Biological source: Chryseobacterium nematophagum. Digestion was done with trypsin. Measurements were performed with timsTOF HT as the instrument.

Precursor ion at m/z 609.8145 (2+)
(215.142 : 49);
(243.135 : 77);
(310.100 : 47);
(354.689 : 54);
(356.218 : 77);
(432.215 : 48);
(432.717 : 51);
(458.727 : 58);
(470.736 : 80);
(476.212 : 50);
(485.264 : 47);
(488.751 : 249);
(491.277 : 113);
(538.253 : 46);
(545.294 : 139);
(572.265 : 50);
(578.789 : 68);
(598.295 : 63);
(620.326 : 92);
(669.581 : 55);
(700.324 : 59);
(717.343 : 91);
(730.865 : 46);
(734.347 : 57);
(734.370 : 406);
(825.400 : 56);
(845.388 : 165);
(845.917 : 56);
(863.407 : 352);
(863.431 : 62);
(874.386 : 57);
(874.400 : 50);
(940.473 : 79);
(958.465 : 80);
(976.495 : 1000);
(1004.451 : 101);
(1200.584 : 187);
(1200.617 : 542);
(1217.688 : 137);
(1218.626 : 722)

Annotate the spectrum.
y5	620.326
y6 +N	734.370
y7 +Q[+0.9840]	863.407
y8 +L	976.495
y8^2	488.751
y9^2 +L	545.294
b2 +EL	243.135
b3 +L	356.218
b4 +Q[+0.9840]	485.264
y6-17	717.343
a2	215.142
parent	1218.626

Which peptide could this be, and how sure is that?
#1 ELLQ[+0.9840]NEESKK - 0.99